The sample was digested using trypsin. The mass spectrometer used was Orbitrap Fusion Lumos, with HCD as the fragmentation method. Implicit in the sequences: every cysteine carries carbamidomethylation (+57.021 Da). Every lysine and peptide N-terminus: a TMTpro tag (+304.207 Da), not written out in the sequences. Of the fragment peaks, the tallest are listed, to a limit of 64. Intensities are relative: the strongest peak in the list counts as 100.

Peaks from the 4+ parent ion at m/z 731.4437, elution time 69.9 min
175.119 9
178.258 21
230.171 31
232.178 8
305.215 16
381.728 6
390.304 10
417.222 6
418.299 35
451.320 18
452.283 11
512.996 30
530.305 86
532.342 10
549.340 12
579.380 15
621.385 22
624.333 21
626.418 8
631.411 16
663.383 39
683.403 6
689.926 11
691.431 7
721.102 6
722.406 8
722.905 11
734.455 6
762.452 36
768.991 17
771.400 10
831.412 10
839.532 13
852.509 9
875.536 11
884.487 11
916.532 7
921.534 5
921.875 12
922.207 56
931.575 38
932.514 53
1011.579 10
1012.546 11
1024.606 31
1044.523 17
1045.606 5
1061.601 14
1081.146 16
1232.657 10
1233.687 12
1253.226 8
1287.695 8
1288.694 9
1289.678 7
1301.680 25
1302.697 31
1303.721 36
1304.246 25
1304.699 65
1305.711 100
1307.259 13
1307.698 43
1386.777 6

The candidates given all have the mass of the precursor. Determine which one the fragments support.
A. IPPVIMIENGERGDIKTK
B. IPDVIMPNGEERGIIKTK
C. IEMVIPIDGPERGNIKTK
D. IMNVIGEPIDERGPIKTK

Final answer: D, IMNVIGEPIDERGPIKTK.

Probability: 90%
Labelled peaks: [(305.215, "tag ion"), (390.304, "a1"), (418.299, "b1"), (451.320, "y1"), (512.996, "y8^3"), (549.340, "b2"), (621.385, "y11^3"), (626.418, "y6^2"), (663.383, "b3"), (683.403, "y13^3"), (721.102, "y14^3"), (734.455, "a4"), (762.452, "b4"), (768.991, "y8^2"), (875.536, "b5"), (931.575, "y11^2"), (1024.606, "y13^2"), (1061.601, "b7"), (1081.146, "y14^2"), (1253.226, "y17^2"), (1386.777, "b10")]
Probable second peptide in the scan: FGDFIQK/2 at m/z 731.94, with y2 579.380, b3 624.333, b4 771.400, y4 839.532, b5 884.487, y6 1011.579, b6 1012.546